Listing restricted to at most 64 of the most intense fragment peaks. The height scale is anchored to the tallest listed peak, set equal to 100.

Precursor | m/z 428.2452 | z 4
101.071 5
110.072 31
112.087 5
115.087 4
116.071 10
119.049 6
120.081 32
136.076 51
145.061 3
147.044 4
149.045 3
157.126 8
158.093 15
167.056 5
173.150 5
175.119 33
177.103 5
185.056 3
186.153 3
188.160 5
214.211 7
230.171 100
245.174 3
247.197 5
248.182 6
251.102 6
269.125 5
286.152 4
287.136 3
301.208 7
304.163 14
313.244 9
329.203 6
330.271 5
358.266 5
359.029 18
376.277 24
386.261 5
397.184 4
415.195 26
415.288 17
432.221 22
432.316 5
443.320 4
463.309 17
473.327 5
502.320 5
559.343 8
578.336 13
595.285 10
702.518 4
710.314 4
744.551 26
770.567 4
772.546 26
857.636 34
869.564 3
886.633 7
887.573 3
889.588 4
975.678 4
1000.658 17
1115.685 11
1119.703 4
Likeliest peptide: K[+229.1629]GK[+229.1629]LDDYQER
Estimated confidence: 0.80
Other contenders: [+229.1629]-KGK[+229.1629]LDDYQER (confidence 0.20)
Same sequence; the site is what is uncertain.
Protein: Caprin-1 (CAPRIN1, Q14444)
Fragment matches, assuming the first:
ion	m/z
whole tag	230.171
immonium Y	136.076
y(1)+	175.119
b(3)+	772.546
a(3)+	744.551
y(3)-NH3+	415.195
y(3)+	432.221
b(2)+	415.288
b(5)+	1000.658
y(1)-NH3+	158.093
y(2)+	304.163
b(6)+	1115.685
y(4)+	595.285
immonium R-NH3	112.087
a(1)+	330.271
immonium Q	101.071
y(5)+	710.314
y(2)-H2O+	286.152
b(4)++	443.320
y(2)-NH3+	287.136

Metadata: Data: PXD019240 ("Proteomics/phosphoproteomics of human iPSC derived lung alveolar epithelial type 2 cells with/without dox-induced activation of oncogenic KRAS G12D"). The sample originates from Homo sapiens. Sample conditions: strain: iPSC line with NKX2-1 GFP and SFTPC tdTomato reporters; material: iPSC-derived alveolar epithelial type 2 cells; genotype: doxycycline-inducible KRAS G12D in AAVS1; extract: whole proteome; tmt mix: doxycycline vs vehicle. The digestion used trypsin. The spectra were recorded on Q Exactive HF-X. These are deconvoluted peaks, so an ion of higher charge, the precursor included, can appear at its 1+ m/z.